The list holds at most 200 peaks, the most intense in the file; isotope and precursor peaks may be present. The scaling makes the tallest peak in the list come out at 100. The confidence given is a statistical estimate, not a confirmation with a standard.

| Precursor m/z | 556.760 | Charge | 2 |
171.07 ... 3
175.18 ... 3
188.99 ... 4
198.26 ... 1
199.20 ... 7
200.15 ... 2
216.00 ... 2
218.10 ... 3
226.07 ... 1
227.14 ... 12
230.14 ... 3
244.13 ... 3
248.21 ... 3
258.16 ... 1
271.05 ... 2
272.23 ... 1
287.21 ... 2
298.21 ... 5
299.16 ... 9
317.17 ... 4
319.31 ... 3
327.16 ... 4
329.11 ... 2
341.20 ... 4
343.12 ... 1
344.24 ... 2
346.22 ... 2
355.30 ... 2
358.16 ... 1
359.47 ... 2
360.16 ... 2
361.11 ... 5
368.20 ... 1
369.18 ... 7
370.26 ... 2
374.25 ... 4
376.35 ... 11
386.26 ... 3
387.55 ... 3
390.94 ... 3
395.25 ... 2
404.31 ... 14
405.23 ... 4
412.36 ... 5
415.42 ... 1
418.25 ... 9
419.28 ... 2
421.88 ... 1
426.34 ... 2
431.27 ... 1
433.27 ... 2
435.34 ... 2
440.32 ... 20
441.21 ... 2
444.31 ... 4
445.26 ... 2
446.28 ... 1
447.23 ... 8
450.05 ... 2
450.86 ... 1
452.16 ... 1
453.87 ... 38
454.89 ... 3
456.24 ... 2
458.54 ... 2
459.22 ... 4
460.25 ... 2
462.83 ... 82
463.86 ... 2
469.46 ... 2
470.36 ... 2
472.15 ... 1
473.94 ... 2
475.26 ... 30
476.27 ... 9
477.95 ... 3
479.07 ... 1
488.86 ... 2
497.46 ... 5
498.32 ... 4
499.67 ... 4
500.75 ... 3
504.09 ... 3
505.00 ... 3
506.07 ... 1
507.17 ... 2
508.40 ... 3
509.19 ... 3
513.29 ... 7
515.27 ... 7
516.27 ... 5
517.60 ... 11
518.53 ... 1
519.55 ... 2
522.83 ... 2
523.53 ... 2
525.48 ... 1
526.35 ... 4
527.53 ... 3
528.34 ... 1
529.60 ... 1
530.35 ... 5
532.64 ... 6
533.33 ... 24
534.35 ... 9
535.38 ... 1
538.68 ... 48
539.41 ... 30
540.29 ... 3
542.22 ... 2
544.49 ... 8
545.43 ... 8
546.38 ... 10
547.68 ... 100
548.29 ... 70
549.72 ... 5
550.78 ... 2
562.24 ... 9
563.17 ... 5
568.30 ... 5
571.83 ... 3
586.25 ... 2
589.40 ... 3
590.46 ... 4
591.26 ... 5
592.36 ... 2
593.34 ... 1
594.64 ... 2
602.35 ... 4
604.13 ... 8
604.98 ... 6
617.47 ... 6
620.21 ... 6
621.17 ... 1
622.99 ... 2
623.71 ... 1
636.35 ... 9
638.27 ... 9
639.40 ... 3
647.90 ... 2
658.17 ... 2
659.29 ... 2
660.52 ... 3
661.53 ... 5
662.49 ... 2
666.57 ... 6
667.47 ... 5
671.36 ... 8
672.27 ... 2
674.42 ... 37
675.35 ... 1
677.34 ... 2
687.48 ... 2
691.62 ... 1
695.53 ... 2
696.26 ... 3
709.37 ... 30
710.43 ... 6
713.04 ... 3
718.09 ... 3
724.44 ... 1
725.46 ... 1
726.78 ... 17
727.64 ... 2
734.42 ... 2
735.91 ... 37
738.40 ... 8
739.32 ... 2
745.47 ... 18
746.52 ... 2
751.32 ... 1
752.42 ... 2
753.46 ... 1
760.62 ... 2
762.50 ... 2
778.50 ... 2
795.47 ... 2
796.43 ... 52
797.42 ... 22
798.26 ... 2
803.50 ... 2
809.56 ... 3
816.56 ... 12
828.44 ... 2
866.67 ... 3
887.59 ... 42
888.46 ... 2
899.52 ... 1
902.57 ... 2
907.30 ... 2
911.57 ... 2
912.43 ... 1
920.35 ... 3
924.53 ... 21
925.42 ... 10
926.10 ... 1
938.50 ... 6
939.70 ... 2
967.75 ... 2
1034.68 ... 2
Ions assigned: y1 +R (175.18) | y3 +GW (418.25) | y4 +G (475.26) | y5 +S (562.24) | y6 +F (709.37) | y7 +S (796.43) | y8 +Q (924.53) | y8++ (462.83) | b3 +STQ (317.17) | b4 +S (404.31) | b6 +FS (638.27) | b9 +GGW (938.50) | y8-H2O++ (453.87) | b2-H2O (171.07) | b3-H2O (299.16) | b4-H2O (386.26) | b5-H2O (533.33) | b7-H2O (677.34) | precursor-H2O++ (547.68) | b4 iso1 (405.23) | y3 iso1 (419.28) | y4 iso1 (476.27) | b5-H2O iso1 (534.35) | b6 iso1 (639.40) | y6 iso1 (710.43) | y7 iso1 (797.42) | y8 iso1 (925.42) | b9 iso1 (939.70)
Likeliest peptide: STQSFSGGWR, probability 99%
PTMs: none
Elemental formula: C48H69N15O16
Matched intensity: 38%
Cleavages seen: 7 of 9
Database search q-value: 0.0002
Taxon: Chlamydomonas reinhardtii
Precursor neutral mass: 1111.505 Da
Stretches of unproven order: S1-T2, G8-W9

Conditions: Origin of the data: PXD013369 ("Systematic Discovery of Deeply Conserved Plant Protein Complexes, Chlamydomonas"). Sample species: Chlamydomonas reinhardtii. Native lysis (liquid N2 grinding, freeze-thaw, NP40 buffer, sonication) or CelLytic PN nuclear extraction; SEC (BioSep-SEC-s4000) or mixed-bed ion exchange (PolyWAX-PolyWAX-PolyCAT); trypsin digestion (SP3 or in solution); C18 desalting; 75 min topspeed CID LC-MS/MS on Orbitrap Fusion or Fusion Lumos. Sample conditions: run type: fraction series; strain: UTEX 2337 (cell wall-less); material: whole cells; extract: nuclear extract (CelLytic PN kit); method: size exclusion fractionation (BioSep-SEC-s4000), Orbitrap Fusion; fraction: 27. The proteins were cleaved with trypsin. Fragment masses are of low resolution, good to about 0.5 m/z.